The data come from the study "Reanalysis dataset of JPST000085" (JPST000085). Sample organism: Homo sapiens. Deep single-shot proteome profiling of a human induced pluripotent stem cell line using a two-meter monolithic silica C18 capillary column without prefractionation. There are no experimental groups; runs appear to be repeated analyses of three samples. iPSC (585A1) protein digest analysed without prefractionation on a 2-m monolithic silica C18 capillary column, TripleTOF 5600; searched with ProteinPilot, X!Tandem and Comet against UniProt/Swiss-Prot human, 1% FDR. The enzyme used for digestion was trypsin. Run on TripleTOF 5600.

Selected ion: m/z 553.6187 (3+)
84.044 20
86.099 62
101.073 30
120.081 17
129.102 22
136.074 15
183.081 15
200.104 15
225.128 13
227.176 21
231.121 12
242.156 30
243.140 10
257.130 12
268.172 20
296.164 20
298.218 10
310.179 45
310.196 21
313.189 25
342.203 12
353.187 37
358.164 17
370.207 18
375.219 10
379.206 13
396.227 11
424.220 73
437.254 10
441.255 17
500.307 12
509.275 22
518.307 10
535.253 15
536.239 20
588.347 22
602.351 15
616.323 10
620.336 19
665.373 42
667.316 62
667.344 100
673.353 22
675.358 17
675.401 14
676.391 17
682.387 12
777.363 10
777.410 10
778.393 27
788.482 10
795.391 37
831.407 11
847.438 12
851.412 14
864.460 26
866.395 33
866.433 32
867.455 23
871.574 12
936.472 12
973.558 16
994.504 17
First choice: [-17.0265]-QALQQLQAQLEDYK
How sure: high
Other possibilities: none close
Modifications: cyclisation to pyroglutamate on the N-terminus
Formula: C73H115N19O25
Monoisotopic mass: 1657.8312 Da
Matched intensity: 51%
Backbone bonds with an ion: 8 of 13
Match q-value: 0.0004
Protein: Cingulin (CGN, Q9P2M7)
Protein's organism: Homo sapiens
Precursor neutral mass: 1657.834 Da
Residues whose order the peaks leave open: Q1-A2, Q5-L6, L10-D12, Y13-K14
Annotation: 84.044 [a1], 86.099 [imm L/I], 101.073 [imm Q], 129.102 [y1-H2O], 136.074 [imm Y], 183.081 [b2], 268.172 [a3], 296.164 [b3], 310.179 [y2], 313.189 [int ALQ], 358.164 [int LED], 396.227 [a4], 424.220 [b4], 535.253 [b5-NH3], 536.239 [y4-H2O], 665.373 [b6], 667.344 [y5], 673.353 [y11-H2O²⁺], 777.363 [y6-H2O], 795.391 [y6], 847.438 [b8-NH3], 864.460 [b8], 866.433 [y7], 994.504 [y8]